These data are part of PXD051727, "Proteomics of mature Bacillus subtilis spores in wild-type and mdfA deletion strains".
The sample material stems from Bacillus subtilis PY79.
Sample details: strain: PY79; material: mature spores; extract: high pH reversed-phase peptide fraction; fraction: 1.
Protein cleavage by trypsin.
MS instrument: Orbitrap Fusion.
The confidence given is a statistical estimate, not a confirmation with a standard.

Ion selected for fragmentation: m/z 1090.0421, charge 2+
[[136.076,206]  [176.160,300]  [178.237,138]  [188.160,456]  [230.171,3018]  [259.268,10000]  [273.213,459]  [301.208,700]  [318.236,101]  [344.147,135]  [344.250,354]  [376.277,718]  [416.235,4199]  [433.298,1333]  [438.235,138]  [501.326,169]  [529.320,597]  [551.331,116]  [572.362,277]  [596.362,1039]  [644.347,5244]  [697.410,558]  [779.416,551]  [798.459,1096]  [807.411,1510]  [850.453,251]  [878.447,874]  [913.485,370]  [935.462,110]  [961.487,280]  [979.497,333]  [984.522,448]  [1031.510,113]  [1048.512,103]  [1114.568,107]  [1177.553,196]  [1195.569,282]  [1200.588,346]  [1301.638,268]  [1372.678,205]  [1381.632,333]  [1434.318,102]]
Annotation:
  136.076 immonium Y
  230.171 whole tag
  273.213 a1
  301.208 b1
  344.147 internal DID
  376.277 y1
  416.235 b2
  433.298 y2
  501.326 a3
  529.320 b3
  596.362 y3
  644.347 b4
  697.410 y4
  779.416 a5
  798.459 y5
  807.411 b5
  850.453 a6
  878.447 b6
  913.485 y6
  961.487 b7-H2O
  979.497 b7
  984.522 y7
  1048.512 b8-H2O
  1177.553 b9-H2O
  1195.569 b9
  1200.588 y9
  1301.638 y10
  1372.678 y11
  1381.632 b11
Top hit: [TMT6plex]-ADIDYATSEADTTYGK[TMT6plex]
Confidence: high, 99%
Other possibilities: none in contention
Formula: C89[13C]8H149N19[15N]2O35
Mass error: -1.7 ppm
Matched intensity: 68%
Cleavages seen: 14 of 15
Measured neutral mass: 2178.070 Da
Order taken from the database: S8-E9